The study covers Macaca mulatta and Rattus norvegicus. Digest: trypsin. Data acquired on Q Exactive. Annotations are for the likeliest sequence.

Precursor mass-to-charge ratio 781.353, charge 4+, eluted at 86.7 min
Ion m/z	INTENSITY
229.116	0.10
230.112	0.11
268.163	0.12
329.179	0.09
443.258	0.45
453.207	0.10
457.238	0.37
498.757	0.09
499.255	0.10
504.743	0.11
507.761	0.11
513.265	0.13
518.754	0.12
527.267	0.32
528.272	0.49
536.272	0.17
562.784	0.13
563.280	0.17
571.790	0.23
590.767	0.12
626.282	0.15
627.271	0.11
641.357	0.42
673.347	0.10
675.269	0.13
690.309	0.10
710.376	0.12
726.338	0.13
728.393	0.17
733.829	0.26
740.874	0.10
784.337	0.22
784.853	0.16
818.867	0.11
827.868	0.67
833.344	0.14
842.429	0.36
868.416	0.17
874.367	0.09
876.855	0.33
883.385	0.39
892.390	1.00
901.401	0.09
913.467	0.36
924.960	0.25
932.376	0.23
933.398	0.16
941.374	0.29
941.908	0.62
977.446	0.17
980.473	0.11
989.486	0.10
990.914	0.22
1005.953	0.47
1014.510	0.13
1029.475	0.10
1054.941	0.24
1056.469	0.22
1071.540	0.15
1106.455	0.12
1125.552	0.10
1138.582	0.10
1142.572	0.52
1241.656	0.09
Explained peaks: 453.207: y3 +YDR | 627.271: y5 +SS | 726.338: y6 +V | 1106.455: y9 +RGS[Phospho] | 675.269: y12^2 +AGD | 833.344: y15^2 +TSQ | 876.855: y16^2 +S | 941.374: y17^2 +E | 990.914: y18^2 +V | 1054.941: y20^2 +GA | 329.179: b3 +KAE | 457.238: b5 +GA | 528.272: b6 +A | 641.357: b7 +L | 728.393: b8 +S | 842.429: b9 +N | 913.467: b10 +A | 1014.510: b11 +T | 507.761: b11^2 | 1071.540: b12 +G | 536.272: b12^2 | 1142.572: b13 +A | 571.790: b13^2 | 504.743: y9-H3PO4^2 | 590.767: y11-H3PO4^2 | 626.282: y12-H3PO4^2 | 690.309: y13-H3PO4^2 | 733.829: y14-H3PO4^2 | 827.868: y16-H3PO4^2 | 892.390: y17-H3PO4^2 | 932.376: y17-H2O^2 | 977.446: y19-H3PO4^2 | 1005.953: y20-H3PO4^2 | 1056.469: y21-H3PO4^2 | 710.376: b8-H2O | 498.757: b11-H2O^2 | 499.255: b11-NH3^2 | 527.267: b12-H2O^2 | 1125.552: b13-NH3 | 562.784: b13-H2O^2 | 563.280: b13-NH3^2 | 229.116: int VE | 230.112: int ATG
Shortlist:
1. KAEGAALSNATGAVESTSQAGDRGS[Phospho]VSSYDR (confidence 0.98)
Theoretical neutral mass: 3121.3949 Da
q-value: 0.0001
Taxon: Rattus norvegicus
Neutral mass: 3121.383 Da
Order taken from the database: K1-E3, G4-A5, T17-Q19, A20-D22, R23-S25, Y29-R31